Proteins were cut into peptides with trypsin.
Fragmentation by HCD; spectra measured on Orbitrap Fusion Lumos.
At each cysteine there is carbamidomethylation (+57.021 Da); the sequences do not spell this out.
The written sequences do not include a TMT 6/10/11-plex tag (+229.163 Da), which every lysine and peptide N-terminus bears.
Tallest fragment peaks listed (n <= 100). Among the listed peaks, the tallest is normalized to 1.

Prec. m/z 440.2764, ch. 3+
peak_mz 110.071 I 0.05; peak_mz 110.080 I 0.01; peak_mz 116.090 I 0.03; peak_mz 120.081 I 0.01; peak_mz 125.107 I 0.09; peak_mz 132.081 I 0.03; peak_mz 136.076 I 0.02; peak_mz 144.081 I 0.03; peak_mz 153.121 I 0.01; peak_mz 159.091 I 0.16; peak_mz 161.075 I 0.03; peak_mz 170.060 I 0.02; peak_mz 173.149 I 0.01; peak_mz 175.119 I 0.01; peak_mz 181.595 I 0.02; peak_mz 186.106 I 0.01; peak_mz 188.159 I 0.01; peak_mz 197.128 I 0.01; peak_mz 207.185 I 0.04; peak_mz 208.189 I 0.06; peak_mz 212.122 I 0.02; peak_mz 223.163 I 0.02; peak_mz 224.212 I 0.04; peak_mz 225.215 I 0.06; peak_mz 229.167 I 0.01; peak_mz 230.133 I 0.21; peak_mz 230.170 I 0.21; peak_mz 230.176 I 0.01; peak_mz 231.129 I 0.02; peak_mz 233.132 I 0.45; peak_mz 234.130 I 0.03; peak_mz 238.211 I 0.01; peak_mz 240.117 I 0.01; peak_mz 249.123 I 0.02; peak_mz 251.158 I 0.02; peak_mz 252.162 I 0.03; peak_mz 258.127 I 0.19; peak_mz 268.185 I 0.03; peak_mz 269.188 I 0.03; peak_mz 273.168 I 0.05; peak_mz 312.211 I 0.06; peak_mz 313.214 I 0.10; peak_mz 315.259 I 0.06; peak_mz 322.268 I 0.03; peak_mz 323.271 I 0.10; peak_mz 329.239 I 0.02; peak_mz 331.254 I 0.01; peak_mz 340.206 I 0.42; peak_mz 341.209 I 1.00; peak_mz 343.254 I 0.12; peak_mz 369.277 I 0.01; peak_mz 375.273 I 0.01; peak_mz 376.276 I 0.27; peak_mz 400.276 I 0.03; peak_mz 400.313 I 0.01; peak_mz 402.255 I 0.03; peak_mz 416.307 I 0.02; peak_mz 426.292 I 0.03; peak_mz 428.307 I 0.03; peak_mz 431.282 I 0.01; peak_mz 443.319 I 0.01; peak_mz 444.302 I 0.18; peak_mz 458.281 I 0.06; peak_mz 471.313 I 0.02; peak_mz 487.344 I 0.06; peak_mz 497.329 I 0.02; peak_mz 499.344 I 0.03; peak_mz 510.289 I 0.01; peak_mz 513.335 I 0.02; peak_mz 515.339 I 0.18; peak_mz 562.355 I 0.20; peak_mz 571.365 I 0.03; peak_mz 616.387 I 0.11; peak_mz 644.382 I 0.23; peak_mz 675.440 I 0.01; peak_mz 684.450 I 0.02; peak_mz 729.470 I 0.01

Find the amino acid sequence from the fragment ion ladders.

Charge 3+ and m/z 440.2764 put the neutral mass of the precursor at 1317.807 Da.

y ladder (C-terminus first), start = water + proton (19.018):
y1 376.276: +357.258 = K(+229.16)
y2 562.355: +186.079 = W
y3 675.440: +113.085 = L/I
Whole peptide (MH+) minus the last y ion: 643.37 = residues left unassigned

b ladder (N-terminus first), start = proton (1.007):
b1 343.254: +342.247 = L/I with the terminal +229.16
b2 444.302: +101.048 = T
b3 515.339: +71.037 = A
b4 644.382: +129.043 = E
What remains between the final b ion and the whole peptide (MH+, less water)? 656.42 = residues left unassigned

The match is LTAEIWK (calculated mass 1317.806 Da). These steps cannot tell L from I.

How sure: 98%
Labelled peaks:
m/z 159.091: imm W
m/z 230.170: tag ion
m/z 273.168: y2-NH3++
m/z 315.259: a1
m/z 343.254: b1
m/z 376.276: y1
m/z 416.307: a2
m/z 426.292: b2-H2O
m/z 444.302: b2
m/z 487.344: a3
m/z 497.329: b3-H2O
m/z 515.339: b3
m/z 562.355: y2
m/z 616.387: a4
m/z 644.382: b4
m/z 675.440: y3